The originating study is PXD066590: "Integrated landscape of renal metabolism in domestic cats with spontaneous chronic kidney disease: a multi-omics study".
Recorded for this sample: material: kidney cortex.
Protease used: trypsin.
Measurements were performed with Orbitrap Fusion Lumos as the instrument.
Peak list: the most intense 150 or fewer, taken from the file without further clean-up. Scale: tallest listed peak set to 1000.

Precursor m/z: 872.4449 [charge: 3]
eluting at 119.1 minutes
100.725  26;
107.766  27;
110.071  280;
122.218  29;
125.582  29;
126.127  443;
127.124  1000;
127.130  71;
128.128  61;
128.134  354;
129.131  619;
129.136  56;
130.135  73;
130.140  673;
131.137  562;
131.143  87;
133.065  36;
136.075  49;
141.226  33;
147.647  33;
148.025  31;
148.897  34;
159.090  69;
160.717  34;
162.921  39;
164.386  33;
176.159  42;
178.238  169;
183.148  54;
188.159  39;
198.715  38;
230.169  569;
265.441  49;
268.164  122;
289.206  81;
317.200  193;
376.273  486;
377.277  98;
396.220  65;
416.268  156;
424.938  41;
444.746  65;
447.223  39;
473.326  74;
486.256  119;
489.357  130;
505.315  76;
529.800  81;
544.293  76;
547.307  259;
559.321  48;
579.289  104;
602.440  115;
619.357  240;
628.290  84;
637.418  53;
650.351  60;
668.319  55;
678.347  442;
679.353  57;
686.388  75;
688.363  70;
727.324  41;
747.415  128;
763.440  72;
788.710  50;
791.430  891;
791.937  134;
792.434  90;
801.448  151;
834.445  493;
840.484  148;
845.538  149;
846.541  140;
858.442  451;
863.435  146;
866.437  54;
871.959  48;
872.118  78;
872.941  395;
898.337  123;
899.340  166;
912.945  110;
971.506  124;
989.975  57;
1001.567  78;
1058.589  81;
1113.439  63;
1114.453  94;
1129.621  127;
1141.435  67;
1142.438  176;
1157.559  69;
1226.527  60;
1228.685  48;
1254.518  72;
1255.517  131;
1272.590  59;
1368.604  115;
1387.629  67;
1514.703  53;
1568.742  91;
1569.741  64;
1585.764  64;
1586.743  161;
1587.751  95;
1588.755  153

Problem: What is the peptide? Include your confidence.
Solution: [TMT6plex]-SVMMLPLGAVDDGEHSQNEK[TMT6plex]
ID confidence: 0.99
Other possibilities: none in contention

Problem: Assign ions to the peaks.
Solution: {"127.124": "tag reporter", "791.430": "b(5)", "130.140": "tag reporter", "129.131": "tag reporter", "230.169": "whole tag", "131.137": "tag reporter", "834.445": "y(5)", "376.273": "y(1)", "126.127": "tag reporter", "678.347": "b(4)", "128.134": "tag reporter", "110.071": "H immonium", "547.307": "b(3)", "619.357": "y(3)", "317.200": "b(1)", "416.268": "b(2)", "747.415": "y(4)", "1129.621": "b(9)", "971.506": "y(6)", "268.164": "int(PLG)", "486.256": "y(6)++", "912.945": "y(15)++", "579.289": "y(8)++", "377.277": "y(1) 13C", "792.434": "b(5) 13C", "131.143": "tag reporter", "628.290": "y(9)-NH3++", "1058.589": "b(8)", "289.206": "a(1)", "1001.567": "b(7)", "505.315": "y(2)", "130.135": "tag reporter", "763.440": "a(5)", "127.130": "tag reporter", "1157.559": "y(8)", "1387.629": "y(10)", "128.128": "tag reporter", "650.351": "a(4)", "1272.590": "y(9)", "679.353": "b(4) 13C", "989.975": "b(17)-H2O++", "129.136": "tag reporter", "866.437": "prec-H2O+++", "1228.685": "b(10)"}